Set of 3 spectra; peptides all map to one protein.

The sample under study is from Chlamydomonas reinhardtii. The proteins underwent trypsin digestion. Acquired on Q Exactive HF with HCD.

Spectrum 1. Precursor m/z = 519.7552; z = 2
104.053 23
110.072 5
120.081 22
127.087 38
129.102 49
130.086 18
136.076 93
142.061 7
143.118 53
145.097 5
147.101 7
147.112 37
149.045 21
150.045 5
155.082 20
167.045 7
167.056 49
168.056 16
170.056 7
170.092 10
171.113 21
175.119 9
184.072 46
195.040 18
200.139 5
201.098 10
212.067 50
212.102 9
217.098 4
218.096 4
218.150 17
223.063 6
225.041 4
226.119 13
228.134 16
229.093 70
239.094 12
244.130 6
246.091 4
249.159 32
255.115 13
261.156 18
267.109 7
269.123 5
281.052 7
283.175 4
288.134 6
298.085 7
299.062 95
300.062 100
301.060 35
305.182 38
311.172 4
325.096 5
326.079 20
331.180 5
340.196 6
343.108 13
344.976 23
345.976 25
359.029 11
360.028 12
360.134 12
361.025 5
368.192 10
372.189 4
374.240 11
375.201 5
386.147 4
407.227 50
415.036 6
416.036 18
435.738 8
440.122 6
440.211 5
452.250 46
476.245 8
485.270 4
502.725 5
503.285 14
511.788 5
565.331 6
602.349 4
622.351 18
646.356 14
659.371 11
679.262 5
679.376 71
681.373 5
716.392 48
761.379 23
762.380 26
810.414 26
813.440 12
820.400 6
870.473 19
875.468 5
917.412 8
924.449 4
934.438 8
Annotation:
ion	m/z
M immonium	104.05
F immonium	120.08
y1-H2O	129.10
y1-NH3	130.09
y1	147.11
y2-H2O	200.14
a2	201.10
b2-NH3	212.07
y2	218.15
int GGI	228.13
b2	229.09
int MGG	246.09
y5²⁺	283.18
y3	305.18
y7²⁺	340.20
b3-NH3	343.11
b3	360.13
y4	452.25
y5	565.33
y6	622.35
y7	679.38
y8	810.41
y9	924.45
Proposed sequence: NNMGGIFSAK - 99%
Another precursor seems to contribute: YLDGLTAER/2 at m/z 519.27, with y1 175.12, y3 375.20, y4 476.25, y6 646.36, y7 761.38

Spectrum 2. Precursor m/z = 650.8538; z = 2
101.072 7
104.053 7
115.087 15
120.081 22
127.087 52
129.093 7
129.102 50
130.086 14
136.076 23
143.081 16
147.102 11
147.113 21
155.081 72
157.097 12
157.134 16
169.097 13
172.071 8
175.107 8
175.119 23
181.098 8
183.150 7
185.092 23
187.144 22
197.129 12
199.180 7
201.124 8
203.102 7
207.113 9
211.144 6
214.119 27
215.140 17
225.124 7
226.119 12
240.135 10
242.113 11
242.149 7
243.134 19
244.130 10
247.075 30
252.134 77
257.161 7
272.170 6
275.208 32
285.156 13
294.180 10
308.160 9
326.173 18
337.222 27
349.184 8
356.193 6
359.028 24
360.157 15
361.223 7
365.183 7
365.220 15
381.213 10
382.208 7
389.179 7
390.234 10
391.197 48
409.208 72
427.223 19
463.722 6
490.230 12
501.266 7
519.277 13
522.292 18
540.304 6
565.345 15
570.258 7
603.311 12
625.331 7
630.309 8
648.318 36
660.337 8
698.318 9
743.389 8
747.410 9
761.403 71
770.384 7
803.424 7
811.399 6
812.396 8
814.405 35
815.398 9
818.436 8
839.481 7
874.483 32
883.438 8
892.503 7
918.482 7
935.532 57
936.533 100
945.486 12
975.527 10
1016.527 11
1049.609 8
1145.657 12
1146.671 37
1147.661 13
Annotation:
ion	m/z
Q immonium	101.07
y1-H2O	129.10
y1-NH3	130.09
y1	147.11
a2	197.13
b2-H2O	207.11
b2	225.12
y2	275.21
b3-H2O	308.16
b3	326.17
y3	390.23
b4-H2O	409.21
b4	427.22
y4-H2O	501.27
y4	519.28
b5-H2O	522.29
b5	540.30
y5-H2O	630.31
y5	648.32
y6-H2O	743.39
y6	761.40
y7	874.48
y8	975.53
Proposed sequence: [-17.0265]-QLTTIIEEDKK - 99%
Another precursor seems to contribute: GPPLPTATPPVPR/2 at m/z 650.38, with b2 155.08, y1 175.12, b3 252.13, y2 272.17, b4 365.22, y5 565.35, y9 935.53

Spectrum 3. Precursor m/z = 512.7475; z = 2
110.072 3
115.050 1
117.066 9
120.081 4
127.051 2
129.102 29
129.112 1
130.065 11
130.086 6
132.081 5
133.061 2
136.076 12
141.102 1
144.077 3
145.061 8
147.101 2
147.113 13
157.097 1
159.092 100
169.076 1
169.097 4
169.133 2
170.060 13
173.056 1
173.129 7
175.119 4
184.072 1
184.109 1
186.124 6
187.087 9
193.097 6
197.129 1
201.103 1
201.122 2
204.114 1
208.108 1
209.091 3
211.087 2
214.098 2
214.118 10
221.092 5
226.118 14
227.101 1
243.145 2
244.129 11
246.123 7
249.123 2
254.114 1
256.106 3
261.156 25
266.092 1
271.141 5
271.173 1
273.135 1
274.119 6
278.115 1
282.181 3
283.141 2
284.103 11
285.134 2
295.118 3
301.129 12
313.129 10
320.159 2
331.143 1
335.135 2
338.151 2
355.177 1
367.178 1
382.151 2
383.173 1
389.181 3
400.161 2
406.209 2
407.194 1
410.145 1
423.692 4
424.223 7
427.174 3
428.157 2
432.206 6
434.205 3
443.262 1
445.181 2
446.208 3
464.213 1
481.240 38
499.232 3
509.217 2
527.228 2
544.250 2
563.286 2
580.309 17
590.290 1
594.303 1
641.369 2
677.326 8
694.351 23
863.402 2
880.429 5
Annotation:
ion	m/z
a2	117.07
b2-H2O	127.05
y1-H2O	129.10
y1-NH3	130.09
Y immonium	136.08
b2	145.06
y1	147.11
int VG	157.10
W immonium	159.09
int NV-CO	186.12
int GY-CO	193.10
int NV	214.12
int GY	221.09
y2-H2O	243.15
y2-NH3	244.13
int SW-CO	246.12
int SW-H2O	256.11
y2	261.16
int NVG	271.14
int WN-CO	273.14
int SW	274.12
int YN	278.12
int WN	301.13
b3-H2O	313.13
int VGY	320.16
b3	331.14
int GYN	335.14
y3-H2O	406.21
y3-NH3	407.19
y3	424.22
b4-H2O	427.17
b4-NH3	428.16
y7-NH3²⁺	432.21
int NVGY	434.21
b4	445.18
y4-NH3	464.21
y4	481.24
b5-NH3	527.23
b5	544.25
y5-NH3	563.29
y5	580.31
y6-NH3	677.33
y6	694.35
y7-NH3	863.40
y7	880.43
Proposed sequence: GSWNVGYNK - 99%

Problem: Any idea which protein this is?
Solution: Outer dynein arm protein 1 (ODA1, A8JF70).

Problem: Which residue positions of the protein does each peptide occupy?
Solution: NNMGGIFSAK (113-122), QLTTIIEEDKK (229-239), GSWNVGYNK (277-285).

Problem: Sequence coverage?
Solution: Covered: 30 of 552 residues = 5%.